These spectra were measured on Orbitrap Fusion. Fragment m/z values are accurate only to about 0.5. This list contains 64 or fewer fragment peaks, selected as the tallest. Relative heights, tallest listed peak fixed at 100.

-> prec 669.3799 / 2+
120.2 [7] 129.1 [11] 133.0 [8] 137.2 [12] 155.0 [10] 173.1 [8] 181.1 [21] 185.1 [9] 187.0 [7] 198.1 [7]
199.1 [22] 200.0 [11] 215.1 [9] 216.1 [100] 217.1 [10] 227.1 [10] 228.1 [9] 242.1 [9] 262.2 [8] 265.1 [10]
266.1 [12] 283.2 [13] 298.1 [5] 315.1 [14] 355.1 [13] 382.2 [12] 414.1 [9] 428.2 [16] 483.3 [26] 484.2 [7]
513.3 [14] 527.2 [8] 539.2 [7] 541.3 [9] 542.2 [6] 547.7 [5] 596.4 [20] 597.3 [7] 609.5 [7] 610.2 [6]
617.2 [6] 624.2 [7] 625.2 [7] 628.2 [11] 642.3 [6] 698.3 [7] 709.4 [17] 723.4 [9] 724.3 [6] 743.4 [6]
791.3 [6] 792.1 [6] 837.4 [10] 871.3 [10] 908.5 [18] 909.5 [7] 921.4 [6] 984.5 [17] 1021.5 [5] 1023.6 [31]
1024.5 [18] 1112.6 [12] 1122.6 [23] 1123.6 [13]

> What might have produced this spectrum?
SQVDAQLLTVQK[Label:13C(6)15N(2)]
Estimated probability: 99%
Alternatives: none

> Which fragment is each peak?
155.0,y1
283.2,y2
382.2,y3
483.3,y4
596.4,y5
709.4,y6
355.1,y6 2+
908.5,y8
1023.6,y9
1122.6,y10
216.1,b2
315.1,b3
137.2,y1-H2O
265.1,y2-H2O
266.1,y2-NH3
198.1,b2-H2O
199.1,b2-NH3
298.1,b3-NH3
837.4,y7 or b8-H2O
597.3,y5 iso1
909.5,y8 iso1
1024.5,y9 iso1
1123.6,y10 iso1

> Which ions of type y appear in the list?
y1, y2, y3, y4, y5, y6, y8, y9 and y10.

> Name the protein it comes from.
E3 ubiquitin-protein ligase BRE1B (RNF40, O75150), residues 819 to 830.

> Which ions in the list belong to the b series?
b2 and b3.